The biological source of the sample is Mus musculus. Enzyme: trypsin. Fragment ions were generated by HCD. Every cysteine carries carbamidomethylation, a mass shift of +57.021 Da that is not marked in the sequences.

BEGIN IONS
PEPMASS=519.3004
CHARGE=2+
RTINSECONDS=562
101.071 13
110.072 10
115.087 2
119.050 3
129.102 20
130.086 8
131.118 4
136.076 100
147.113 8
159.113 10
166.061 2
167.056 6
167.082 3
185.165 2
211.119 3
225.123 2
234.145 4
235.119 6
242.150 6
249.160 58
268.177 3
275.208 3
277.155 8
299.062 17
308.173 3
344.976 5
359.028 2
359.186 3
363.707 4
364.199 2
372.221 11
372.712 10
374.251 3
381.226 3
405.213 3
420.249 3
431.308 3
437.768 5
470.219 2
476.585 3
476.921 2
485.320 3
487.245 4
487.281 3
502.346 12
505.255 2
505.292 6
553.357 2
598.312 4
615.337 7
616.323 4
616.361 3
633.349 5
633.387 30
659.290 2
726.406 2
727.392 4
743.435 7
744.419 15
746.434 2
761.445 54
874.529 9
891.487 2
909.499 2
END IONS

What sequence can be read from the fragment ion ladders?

The precursor sits at m/z 519.3004 with charge 2+, so the neutral mass is 1036.586 Da.

Stepping through the y ions from the C-terminus, beginning from water plus a proton (19.018):
y1 147.113: +128.095 = K
y2 275.208: +128.095 = K
y3 431.308: +156.100 = R
y4 502.346: +71.038 = A
y5 633.387: +131.041 = M
y6 761.445: +128.058 = Q
y7 874.529: +113.084 = L/I
Mass difference, last y ion to MH+: 163.06 = Y

Start at 1.007 (a proton) and follow the b series from the N-terminus:
b2 277.155: +276.148 = a gap that could be L/I + Y
b3 405.213: +128.058 = Q
b? 891.487: +486.274 = a gap, not read here
Step from the last b ion to MH+ less water: 128.10 = K

Record: peptide YLQMARKK, matched; mass 1036.585 Da, calculated. The steps do not tell L from I, so the letters chosen there are not shown by the ladders.

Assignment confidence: 99%
Peak identities:
  101.071 imm Q
  129.102 y1-H2O+
  130.086 y1-NH3+
  136.076 imm Y
  147.113 y1+
  242.150 int(LQ)
  249.160 a2+
  275.208 y2+
  277.155 b2+
  359.186 int(MAR)
  372.712 y6-NH3++
  381.226 y6++
  405.213 b3+
  431.308 y3+
  437.768 y7++
  485.320 y4-NH3+
  487.245 int(QMAR)
  487.281 int(MARK)
  502.346 y4+
  616.361 y5-NH3+
  633.387 y5+
  744.419 y6-NH3+
  761.445 y6+
  874.529 y7+
  891.487 b7+